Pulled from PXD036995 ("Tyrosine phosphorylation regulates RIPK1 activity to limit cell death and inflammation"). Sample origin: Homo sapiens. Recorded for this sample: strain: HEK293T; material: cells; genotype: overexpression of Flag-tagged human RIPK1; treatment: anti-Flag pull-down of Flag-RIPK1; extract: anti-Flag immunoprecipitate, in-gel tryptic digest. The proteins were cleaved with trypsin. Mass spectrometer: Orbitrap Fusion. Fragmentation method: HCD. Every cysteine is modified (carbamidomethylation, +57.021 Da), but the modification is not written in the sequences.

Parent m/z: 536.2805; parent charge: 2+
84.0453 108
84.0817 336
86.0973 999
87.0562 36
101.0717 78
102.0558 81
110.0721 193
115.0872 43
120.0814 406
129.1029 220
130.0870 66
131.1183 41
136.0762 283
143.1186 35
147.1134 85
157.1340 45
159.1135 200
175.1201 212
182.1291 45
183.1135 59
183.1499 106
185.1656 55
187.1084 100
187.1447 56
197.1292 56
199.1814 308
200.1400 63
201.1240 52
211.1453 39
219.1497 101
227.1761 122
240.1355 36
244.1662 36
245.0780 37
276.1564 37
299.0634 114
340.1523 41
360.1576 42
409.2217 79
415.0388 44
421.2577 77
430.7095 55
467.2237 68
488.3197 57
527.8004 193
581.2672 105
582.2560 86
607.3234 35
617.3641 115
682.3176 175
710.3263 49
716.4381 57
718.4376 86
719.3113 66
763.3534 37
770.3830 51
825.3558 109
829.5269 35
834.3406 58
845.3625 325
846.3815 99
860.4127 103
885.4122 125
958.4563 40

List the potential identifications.
LLYTGDFSR 99%

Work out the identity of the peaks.
- imm L/I, 86.0973
- imm F, 120.0814
- imm Y, 136.0762
- y1, 175.1201
- a2, 199.1814
- b2, 227.1761
- y3, 409.2217
- y5, 581.2672
- y6, 682.3176
- y7, 845.3625
- y8, 958.4563

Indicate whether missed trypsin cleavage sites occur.
No.

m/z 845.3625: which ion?
The signal at m/z 845.3625 is annotated y7: the last 7 residues (YTGDFSR), charge 1+.